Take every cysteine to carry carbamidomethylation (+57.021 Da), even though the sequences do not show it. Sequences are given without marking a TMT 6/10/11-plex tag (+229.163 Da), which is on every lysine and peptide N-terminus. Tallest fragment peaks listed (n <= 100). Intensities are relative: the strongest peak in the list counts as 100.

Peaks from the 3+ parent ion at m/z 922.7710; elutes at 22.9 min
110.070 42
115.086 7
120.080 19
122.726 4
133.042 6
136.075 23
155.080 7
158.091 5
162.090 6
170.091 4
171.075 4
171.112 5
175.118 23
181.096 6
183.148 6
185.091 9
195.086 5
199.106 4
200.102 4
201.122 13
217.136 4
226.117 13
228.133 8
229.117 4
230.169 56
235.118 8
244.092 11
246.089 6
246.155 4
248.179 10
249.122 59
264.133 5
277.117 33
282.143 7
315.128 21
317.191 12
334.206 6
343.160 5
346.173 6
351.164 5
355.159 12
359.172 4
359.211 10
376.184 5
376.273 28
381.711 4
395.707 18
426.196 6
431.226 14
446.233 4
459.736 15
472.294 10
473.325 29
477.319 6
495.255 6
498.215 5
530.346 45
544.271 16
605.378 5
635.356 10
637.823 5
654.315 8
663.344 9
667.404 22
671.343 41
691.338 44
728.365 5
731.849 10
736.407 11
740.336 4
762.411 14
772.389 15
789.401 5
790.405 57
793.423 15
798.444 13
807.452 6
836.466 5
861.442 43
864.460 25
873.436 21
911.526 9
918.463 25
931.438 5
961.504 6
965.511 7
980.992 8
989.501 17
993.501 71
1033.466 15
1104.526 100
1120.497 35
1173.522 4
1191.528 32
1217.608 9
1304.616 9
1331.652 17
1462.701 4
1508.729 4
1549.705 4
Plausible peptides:
- PGCFVAGADINMLASCTTPQEAAR, very high
Modifications: only the fixed ones
Molecular formula: C113[13C]4H189N32[15N]O38S3
Precursor mass error: -8.2 ppm
Bonds covered: 20 of 23
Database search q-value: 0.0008
Precursor neutral mass: 2765.291 Da
Peak labels:
175.118 y1
246.155 y2
317.191 y3
446.233 y4
671.343 y6
772.389 y7
873.436 y8
1033.466 y9
1120.497 y10
1191.528 y11
1304.616 y12
1549.705 y14
544.271 b3
691.338 b4
790.405 b5
861.442 b6
918.463 b7
989.501 b8
1104.526 b9
1217.608 b10
1331.652 b11
1462.701 b12
158.091 y1-NH3
654.315 y6-NH3
1173.522 y11-H2O
663.344 a4
762.411 a5
961.504 a8
200.102 internal AGA
228.133 internal VAG
244.092 internal GAD
315.128 internal AGAD
343.160 internal DIN
355.159 internal PQE
359.172 internal INM
426.196 internal PQEA
120.080 immonium F
133.042 immonium C(cam)
230.169 cleaved tag

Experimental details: The peptides come from proteins digested with trypsin. The data were collected using HCD fragmentation.